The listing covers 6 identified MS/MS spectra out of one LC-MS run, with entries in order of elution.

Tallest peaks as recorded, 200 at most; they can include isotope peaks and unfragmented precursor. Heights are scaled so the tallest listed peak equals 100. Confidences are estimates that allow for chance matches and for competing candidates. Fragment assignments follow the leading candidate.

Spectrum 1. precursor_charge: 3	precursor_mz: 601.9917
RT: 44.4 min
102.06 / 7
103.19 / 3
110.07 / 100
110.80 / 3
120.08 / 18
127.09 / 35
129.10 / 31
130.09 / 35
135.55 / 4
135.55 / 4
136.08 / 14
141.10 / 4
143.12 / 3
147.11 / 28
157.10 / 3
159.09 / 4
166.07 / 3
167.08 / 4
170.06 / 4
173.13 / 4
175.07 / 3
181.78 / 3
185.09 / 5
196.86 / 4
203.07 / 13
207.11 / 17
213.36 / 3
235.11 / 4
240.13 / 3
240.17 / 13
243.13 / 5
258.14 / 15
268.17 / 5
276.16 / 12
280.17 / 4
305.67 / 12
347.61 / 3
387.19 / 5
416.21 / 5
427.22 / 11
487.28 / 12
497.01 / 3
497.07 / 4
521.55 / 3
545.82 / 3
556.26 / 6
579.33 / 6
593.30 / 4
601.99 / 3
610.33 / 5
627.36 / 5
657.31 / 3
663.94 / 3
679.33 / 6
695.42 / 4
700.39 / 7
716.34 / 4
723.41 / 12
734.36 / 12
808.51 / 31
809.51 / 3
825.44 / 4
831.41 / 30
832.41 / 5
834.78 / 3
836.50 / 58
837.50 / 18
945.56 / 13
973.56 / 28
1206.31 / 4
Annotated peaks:
| m/z | ion |
|---|---|
| 147.11 | y1 +K |
| 276.16 | y2 +E |
| 734.36 | y6 |
| 831.41 | y7 +P |
| 416.21 | y7(2+) |
| 825.44 | y14(2+) |
| 268.17 | b2 +[+57.0215]-PL |
| 610.33 | b5 +ARD |
| 305.67 | b5(2+) |
| 723.41 | b6 +L |
| 836.50 | b7 +L |
| 973.56 | b8 +H |
| 487.28 | b8(2+) |
| 579.33 | b10(2+) +PS |
| 700.39 | b12(2+) +LE |
| 129.10 | y1-H2O |
| 130.09 | y1-NH3 |
| 258.14 | y2-H2O |
| 387.19 | y3-H2O |
| 716.34 | y6-H2O |
| 593.30 | b5-NH3 |
| 127.09 | a1 |
| 240.17 | a2 |
| 695.42 | a6 |
| 808.51 | a7 |
| 945.56 | a8 |
| 601.99 | p(3+) |
| 157.10 | int PS-CO |
| 167.08 | int PS-H2O |
| 185.09 | int PS |
| 243.13 | int LE |
| 427.22 | int PSLE |
| 556.26 | int PSLEE |
| 102.06 | imm E |
| 110.07 | imm H |
| 809.51 | a7 iso1 |
| 832.41 | y7 iso1 |
| 837.50 | b7 iso1 |
Ranking:
#1 [+57.0215]-PLARDLLHPSLEEEK	very likely, 90%
PTMs: carbamidomethylation on the N-terminus; Chemical formula: C79H130N22O26; Explained intensity: 78%; Organism: Mus musculus; Residues whose order the peaks leave open: A3-D5, L11-E12

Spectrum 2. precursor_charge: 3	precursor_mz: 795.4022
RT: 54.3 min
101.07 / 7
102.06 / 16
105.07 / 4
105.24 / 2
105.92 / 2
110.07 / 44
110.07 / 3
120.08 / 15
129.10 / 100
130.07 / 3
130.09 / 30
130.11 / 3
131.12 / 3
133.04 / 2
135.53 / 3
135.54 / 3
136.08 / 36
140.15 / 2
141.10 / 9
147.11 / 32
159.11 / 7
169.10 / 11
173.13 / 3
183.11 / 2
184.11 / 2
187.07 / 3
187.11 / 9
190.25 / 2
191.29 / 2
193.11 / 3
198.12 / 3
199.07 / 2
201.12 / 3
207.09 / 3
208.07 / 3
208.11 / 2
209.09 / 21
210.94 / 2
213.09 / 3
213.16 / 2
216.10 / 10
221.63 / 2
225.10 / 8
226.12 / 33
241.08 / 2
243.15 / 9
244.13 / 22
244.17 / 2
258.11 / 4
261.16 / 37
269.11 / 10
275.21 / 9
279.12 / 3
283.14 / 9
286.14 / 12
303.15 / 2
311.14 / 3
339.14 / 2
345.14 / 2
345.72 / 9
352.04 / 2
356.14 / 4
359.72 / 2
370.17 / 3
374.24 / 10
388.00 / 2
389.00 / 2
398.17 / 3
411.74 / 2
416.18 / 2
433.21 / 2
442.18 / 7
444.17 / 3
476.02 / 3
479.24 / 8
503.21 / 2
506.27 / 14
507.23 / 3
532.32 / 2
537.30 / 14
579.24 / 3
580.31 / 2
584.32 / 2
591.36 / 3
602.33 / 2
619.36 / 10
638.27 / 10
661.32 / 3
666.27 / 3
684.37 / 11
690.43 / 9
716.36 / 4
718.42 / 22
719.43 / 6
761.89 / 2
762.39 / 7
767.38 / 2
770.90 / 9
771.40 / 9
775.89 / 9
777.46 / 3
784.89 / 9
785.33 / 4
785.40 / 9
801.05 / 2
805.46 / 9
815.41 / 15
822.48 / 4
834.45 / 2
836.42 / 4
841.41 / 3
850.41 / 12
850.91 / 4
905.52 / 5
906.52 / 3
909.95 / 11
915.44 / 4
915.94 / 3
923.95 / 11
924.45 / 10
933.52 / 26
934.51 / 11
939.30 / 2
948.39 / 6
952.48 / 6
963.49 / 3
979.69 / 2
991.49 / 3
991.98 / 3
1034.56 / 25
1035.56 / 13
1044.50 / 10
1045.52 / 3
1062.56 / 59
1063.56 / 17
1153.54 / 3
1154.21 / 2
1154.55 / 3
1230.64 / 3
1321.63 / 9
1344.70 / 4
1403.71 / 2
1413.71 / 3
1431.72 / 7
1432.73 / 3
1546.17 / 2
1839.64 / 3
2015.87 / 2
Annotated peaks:
| m/z | ion |
|---|---|
| 147.11 | y1 +K |
| 261.16 | y2 +N |
| 374.24 | y3 +L |
| 537.30 | y4 +Y |
| 684.37 | y5 +F |
| 815.41 | y6 +M |
| 952.48 | y7 +H |
| 1153.54 | y9 +NS |
| 1321.63 | y11 +PA |
| 661.32 | y11(2+) |
| 187.11 | b2 +VS |
| 506.27 | b4 +YR |
| 619.36 | b5 +I |
| 718.42 | b6 +V |
| 359.72 | b6(2+) |
| 805.46 | b7 +S |
| 933.52 | b8 +Q |
| 1062.56 | b9 +E |
| 580.31 | b10(2+) +P |
| 1230.64 | b11 +A |
| 1344.70 | b12 +N |
| 1431.72 | b13 +S |
| 716.36 | b13(2+) |
| 784.89 | b14(2+) +H |
| 850.41 | b15(2+) +M |
| 923.95 | b16(2+) +F |
| 129.10 | y1-H2O |
| 130.09 | y1-NH3 |
| 243.15 | y2-H2O |
| 244.13 | y2-NH3 |
| 169.10 | b2-H2O |
| 602.33 | b5-NH3 |
| 1045.52 | b9-NH3 |
| 1413.71 | b13-H2O |
| 775.89 | b14-H2O(2+) |
| 841.41 | b15-H2O(2+) |
| 915.44 | b16-NH3(2+) |
| 159.11 | a2 |
| 591.36 | a5 |
| 690.43 | a6 |
| 777.46 | a7 |
| 905.52 | a8 |
| 1034.56 | a9 |
| 207.09 | int SH-H2O |
| 213.16 | int IV |
| 216.10 | int SQ |
| 225.10 | int SH |
| 258.11 | int QE |
| 269.11 | int HM |
| 279.12 | int MF |
| 283.14 | int PAN |
| 311.14 | int FY |
| 339.14 | int NSH |
| 345.14 | int SQE |
| 356.14 | int SHM |
| 370.17 | int PANS |
| 416.18 | int HMF |
| 442.18 | int MFY |
| 503.21 | int SHMF |
| 507.23 | int PANSH |
| 532.32 | int YRIV |
| 579.24 | int HMFY |
| 638.27 | int PANSHM |
| 101.07 | imm Q |
| 102.06 | imm E |
| 110.07 | imm H |
| 120.08 | imm F |
| 136.08 | imm Y |
| 130.11 | y1-H2O iso1 |
| 719.43 | b6 iso1 |
| 785.40 | b14(2+) iso1 |
| 850.91 | b15(2+) iso1 |
| 906.52 | a8 iso1 |
| 915.94 | b16-NH3(2+) iso1 |
| 924.45 | b16(2+) iso1 |
| 934.51 | b8 iso1 |
| 1035.56 | a9 iso1 |
| 1063.56 | b9 iso1 |
| 1154.55 | y9 iso1 |
| 1432.73 | b13 iso1 |
Ranking:
#1 VSYRIVSQEPANSHMFYLNK with an M+1 precursor	near certain, 99%
PTMs: none; Chemical formula: C107H163N29O31S; Explained intensity: 75%; Organism: Mus musculus; Residues whose order the peaks leave open: V1-S2, Y3-R4

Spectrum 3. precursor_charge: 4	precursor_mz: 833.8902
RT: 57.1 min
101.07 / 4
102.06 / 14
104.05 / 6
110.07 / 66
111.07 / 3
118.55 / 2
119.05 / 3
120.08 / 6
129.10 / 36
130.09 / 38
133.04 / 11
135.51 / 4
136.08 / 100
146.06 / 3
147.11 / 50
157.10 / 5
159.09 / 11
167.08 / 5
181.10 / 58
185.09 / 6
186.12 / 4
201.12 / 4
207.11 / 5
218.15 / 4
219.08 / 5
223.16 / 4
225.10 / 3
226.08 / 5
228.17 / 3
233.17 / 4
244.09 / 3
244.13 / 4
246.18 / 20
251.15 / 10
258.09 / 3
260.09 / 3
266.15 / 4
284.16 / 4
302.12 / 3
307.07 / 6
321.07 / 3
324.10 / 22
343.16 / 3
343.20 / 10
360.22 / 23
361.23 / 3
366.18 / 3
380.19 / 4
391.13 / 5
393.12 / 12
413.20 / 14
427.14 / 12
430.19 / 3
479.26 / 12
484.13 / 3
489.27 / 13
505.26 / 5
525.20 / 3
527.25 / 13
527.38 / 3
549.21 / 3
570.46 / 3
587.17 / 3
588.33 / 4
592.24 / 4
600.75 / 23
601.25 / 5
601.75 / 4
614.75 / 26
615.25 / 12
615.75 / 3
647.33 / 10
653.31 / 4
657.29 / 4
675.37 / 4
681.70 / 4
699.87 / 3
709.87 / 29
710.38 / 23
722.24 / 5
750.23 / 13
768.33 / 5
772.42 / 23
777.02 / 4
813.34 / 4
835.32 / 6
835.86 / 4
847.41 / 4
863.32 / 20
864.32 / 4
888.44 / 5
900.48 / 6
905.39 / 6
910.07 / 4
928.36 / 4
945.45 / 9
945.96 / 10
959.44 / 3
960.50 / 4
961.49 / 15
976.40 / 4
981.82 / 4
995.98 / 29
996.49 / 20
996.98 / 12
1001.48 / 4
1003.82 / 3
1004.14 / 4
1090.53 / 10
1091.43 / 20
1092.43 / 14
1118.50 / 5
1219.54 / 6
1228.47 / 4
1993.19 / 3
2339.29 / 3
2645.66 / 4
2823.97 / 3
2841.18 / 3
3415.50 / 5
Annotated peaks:
| m/z | ion |
|---|---|
| 147.11 | y1 +K |
| 246.18 | y2 +V |
| 360.22 | y3 +N |
| 489.27 | y4 +E |
| 588.33 | y5 +V |
| 675.37 | y6 +S |
| 772.42 | y7 +P |
| 900.48 | y9 +GA |
| 709.87 | y14(2+) |
| 888.44 | y17(2+) +NQD |
| 995.98 | y19(2+) +TN |
| 324.10 | b2 +YC[+57.0215] |
| 484.13 | b3 +C[+57.0215] |
| 750.23 | b5 +EH |
| 863.32 | b6 +L |
| 976.40 | b7 +L |
| 1091.43 | b8 +D |
| 614.75 | b9(2+) +H |
| 835.86 | b13(2+) |
| 129.10 | y1-H2O |
| 130.09 | y1-NH3 |
| 228.17 | y2-H2O |
| 343.20 | y3-NH3 |
| 722.24 | a5 |
| 835.32 | a6 |
| 157.10 | int PS-CO |
| 167.08 | int PS-H2O |
| 185.09 | int PS |
| 223.16 | int HL-CO |
| 244.09 | int QD |
| 251.15 | int HL |
| 266.15 | int PSV-H2O |
| 284.16 | int PSV |
| 321.07 | int C[+57.0215]C[+57.0215] |
| 343.16 | int VEN |
| 366.18 | int LDH |
| 380.19 | int EHL |
| 413.20 | int PSVE |
| 427.14 | int C[+57.0215]EH |
| 430.19 | int SVEN |
| 479.26 | int HLLD |
| 527.25 | int PSVEN |
| 587.17 | int C[+57.0215]C[+57.0215]EH |
| 101.07 | imm Q |
| 102.06 | imm E |
| 110.07 | imm H |
| 120.08 | imm F |
| 133.04 | imm C(cam) |
| 136.08 | imm Y |
| 111.07 | imm H iso1 |
| 361.23 | y3 iso1 |
| 615.25 | b9(2+) iso1 |
| 615.75 | b9(2+) iso2 |
| 710.38 | y14(2+) iso1 |
| 864.32 | b6 iso1 |
| 996.49 | y19(2+) iso1 |
| 996.98 | y19(2+) iso2 |
| 1092.43 | b8 iso1 |
Ranking:
#1 YC[+57.0215]C[+57.0215]EHLLDHITNNQDFRGSAGAPSVENVK with an M+1 precursor	near certain, 99%
PTMs: carbamidomethylation on C2 and carbamidomethylation on C3; Chemical formula: C140H215N43O48S2; Explained intensity: 69%; Organism: Mus musculus; Residues whose order the peaks leave open: Y1-C2, E4-H5, T11-N12, Q14-D15, F16-A20, G21-A22

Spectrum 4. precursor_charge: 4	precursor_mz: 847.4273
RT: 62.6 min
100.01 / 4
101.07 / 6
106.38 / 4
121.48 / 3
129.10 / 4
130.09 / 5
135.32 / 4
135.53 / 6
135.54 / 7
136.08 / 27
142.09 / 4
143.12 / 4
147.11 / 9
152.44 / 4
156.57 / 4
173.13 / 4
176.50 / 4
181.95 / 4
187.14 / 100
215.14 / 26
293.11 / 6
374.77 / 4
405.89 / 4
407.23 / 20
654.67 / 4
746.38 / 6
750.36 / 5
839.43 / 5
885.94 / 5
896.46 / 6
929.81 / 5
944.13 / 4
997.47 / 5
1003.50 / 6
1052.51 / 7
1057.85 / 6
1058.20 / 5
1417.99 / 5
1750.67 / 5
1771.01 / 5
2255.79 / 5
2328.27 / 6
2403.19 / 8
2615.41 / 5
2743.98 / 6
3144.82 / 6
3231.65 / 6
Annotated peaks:
| m/z | ion |
|---|---|
| 147.11 | y1 +K |
| 407.23 | y3 +PY |
| 746.38 | y6 +PNQ |
| 839.43 | y14(2+) |
| 896.46 | y15(2+) +N |
| 997.47 | y17(2+) +SD |
| 1003.50 | y26(3+) |
| 1057.85 | y27(3+) +Y |
| 215.14 | b2 +TL |
| 1052.51 | b8 |
| 129.10 | y1-H2O |
| 130.09 | y1-NH3 |
| 187.14 | a2 |
| 293.11 | int YE |
| 101.07 | imm Q |
| 136.08 | imm Y |
Ranking:
#1 TLYENFQRGLAVSDNGPC[+57.0215]LGYRKPNQPYK with an M+1 precursor	very likely, 90%
PTMs: carbamidomethylation on C18; Chemical formula: C150H229N43O45S; Explained intensity: 61%; Organism: Mus musculus; Residues whose order the peaks leave open: T1-L2, E4-R8, G9-V12, S13-D14, G16-K23, P24-Q26, P27-Y28

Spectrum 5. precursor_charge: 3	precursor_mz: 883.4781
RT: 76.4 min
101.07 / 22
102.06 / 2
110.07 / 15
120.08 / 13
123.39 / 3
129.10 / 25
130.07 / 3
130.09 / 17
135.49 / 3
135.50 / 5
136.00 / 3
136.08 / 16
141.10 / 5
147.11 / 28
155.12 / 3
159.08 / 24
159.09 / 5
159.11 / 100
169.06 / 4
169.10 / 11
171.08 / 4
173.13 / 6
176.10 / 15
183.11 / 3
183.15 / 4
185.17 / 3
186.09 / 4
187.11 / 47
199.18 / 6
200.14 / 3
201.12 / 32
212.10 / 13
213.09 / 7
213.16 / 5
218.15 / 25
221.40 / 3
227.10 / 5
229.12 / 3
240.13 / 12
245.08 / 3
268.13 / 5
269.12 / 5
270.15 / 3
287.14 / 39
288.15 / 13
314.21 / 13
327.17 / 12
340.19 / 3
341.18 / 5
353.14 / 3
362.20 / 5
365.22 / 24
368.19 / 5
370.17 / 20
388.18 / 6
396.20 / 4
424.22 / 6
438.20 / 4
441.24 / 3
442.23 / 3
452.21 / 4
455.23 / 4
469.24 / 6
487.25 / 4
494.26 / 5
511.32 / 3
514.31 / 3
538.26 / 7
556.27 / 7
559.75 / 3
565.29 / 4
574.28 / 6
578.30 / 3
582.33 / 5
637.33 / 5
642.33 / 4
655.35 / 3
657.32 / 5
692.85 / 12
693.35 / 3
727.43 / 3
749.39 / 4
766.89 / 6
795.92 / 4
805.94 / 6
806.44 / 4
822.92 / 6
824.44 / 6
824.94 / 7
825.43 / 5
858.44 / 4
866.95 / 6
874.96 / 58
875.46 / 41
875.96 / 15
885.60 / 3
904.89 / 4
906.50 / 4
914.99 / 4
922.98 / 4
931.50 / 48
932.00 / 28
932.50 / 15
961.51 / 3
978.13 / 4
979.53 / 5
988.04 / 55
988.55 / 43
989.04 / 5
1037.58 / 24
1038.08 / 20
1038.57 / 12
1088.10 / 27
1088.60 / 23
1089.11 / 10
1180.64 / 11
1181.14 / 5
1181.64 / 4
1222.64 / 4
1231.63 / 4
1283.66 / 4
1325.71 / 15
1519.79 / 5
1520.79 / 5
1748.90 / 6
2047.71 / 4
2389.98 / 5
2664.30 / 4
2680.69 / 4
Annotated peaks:
| m/z | ion |
|---|---|
| 147.11 | y1 +K |
| 218.15 | y2 +A |
| 365.22 | y3 +F |
| 183.11 | y3(2+) |
| 494.26 | y4 +E |
| 657.32 | y5 +Y |
| 1325.71 | y12 |
| 1519.79 | y14 +GH |
| 795.92 | y15(2+) +A |
| 824.44 | y16(2+) +G |
| 1748.90 | y17 +T |
| 874.96 | y17(2+) |
| 931.50 | y18(2+) +I |
| 988.04 | y19(2+) +L |
| 1037.58 | y20(2+) +V |
| 1088.10 | y21(2+) +T |
| 1180.64 | y23(2+) +GQ |
| 187.11 | b2 +SV |
| 288.15 | b3 +T |
| 574.28 | b6 +GQT |
| 129.10 | y1-H2O |
| 130.09 | y1-NH3 |
| 200.14 | y2-H2O |
| 201.12 | y2-NH3 |
| 922.98 | y18-NH3(2+) |
| 979.53 | y19-NH3(2+) |
| 1222.64 | y24-NH3(2+) |
| 169.10 | b2-H2O |
| 270.15 | b3-H2O |
| 327.17 | b4-H2O |
| 455.23 | b5-H2O |
| 556.27 | b6-H2O |
| 655.35 | b7-H2O |
| 159.11 | a2 |
| 159.08 | int TG |
| 185.17 | int VL-CO |
| 186.09 | int GQ |
| 213.16 | int VL |
| 269.12 | int TGQ-H2O |
| 287.14 | int TGQ |
| 314.21 | int TVL |
| 388.18 | int TGQT |
| 101.07 | imm Q |
| 102.06 | imm E |
| 110.07 | imm H |
| 120.08 | imm F |
| 136.08 | imm Y |
| 824.94 | y16(2+) iso1 |
| 825.43 | y16(2+) iso2 |
| 875.46 | y17(2+) iso1 |
| 875.96 | y17(2+) iso2 |
| 932.00 | y18(2+) iso1 |
| 932.50 | y18(2+) iso2 |
| 988.55 | y19(2+) iso1 |
| 989.04 | y19(2+) iso2 |
| 1038.08 | y20(2+) iso1 |
| 1038.57 | y20(2+) iso2 |
| 1088.60 | y21(2+) iso1 |
| 1089.11 | y21(2+) iso2 |
| 1181.14 | y23(2+) iso1 |
| 1181.64 | y23(2+) iso2 |
| 1520.79 | y14 iso1 |
Ranking:
#1 SVTGQTVLITGAGHGIGRLTAYEFAK with an M+1 precursor	near certain, 99%
PTMs: none; Chemical formula: C118H191N33O36; Explained intensity: 76%; Organism: Mus musculus; Residues whose order the peaks leave open: S1-V2, G4-Q5, G13-H14, G15-A21

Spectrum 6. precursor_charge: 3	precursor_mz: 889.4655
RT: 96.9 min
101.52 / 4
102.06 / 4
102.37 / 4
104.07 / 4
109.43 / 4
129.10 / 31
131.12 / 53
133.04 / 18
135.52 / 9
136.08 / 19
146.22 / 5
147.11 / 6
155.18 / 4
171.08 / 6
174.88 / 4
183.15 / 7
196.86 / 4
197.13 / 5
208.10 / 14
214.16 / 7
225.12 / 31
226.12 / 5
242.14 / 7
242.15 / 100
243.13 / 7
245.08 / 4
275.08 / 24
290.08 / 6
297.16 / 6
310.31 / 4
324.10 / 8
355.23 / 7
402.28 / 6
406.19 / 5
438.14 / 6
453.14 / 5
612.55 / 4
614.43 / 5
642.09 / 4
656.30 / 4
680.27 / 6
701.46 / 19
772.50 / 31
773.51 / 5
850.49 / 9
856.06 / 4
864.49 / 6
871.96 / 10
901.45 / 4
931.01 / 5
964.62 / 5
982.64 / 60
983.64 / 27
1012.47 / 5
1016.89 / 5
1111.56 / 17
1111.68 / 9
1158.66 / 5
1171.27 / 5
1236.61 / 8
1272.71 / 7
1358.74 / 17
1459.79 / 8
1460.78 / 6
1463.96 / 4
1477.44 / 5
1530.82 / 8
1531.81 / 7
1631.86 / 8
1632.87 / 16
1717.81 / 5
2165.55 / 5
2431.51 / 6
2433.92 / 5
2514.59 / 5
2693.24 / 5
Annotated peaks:
| m/z | ion |
|---|---|
| 147.11 | y1 +K |
| 402.28 | y3 +RV |
| 614.43 | y5 +VL |
| 701.46 | y6 +S |
| 772.50 | y7 +A |
| 982.64 | y9 +PL |
| 1111.68 | y10 +E |
| 1358.74 | y12 +SC[+57.0215] |
| 1459.79 | y13 +T |
| 1530.82 | y14 +A |
| 1631.86 | y15 +T |
| 242.15 | b2 +LQ |
| 355.23 | b3 +L |
| 129.10 | y1-H2O |
| 964.62 | y9-H2O |
| 225.12 | b2-NH3 |
| 214.16 | a2 |
| 243.13 | int LE |
| 275.08 | int C[+57.0215]N |
| 290.08 | int C[+57.0215]E |
| 324.10 | int YC[+57.0215] |
| 406.19 | int LEY |
| 438.14 | int YC[+57.0215]N |
| 453.14 | int EYC[+57.0215] |
| 102.06 | imm E |
| 133.04 | imm C(cam) |
| 136.08 | imm Y |
| 773.51 | y7 iso1 |
| 983.64 | y9 iso1 |
| 1460.78 | y13 iso1 |
| 1632.87 | y15 iso1 |
Ranking:
#1 LQLEYC[+57.0215]NLTATSC[+57.0215]EPLASVLRVK with an M+1 precursor	near certain, 98%
PTMs: carbamidomethylation on C6 and carbamidomethylation on C13; Chemical formula: C115H193N31O37S2; Explained intensity: 62%; Organism: Mus musculus; Residues whose order the peaks leave open: L1-Q2, E4-L8, S12-C13, P15-L16, V19-L20, R21-V22

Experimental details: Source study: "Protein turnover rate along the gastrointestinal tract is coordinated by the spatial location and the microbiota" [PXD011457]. The biological source of the sample is Mus musculus. Sample conditions: fraction: SAX fraction pH 3. The protein sample was treated with trypsin for digestion. Note that fragmentation was by HCD.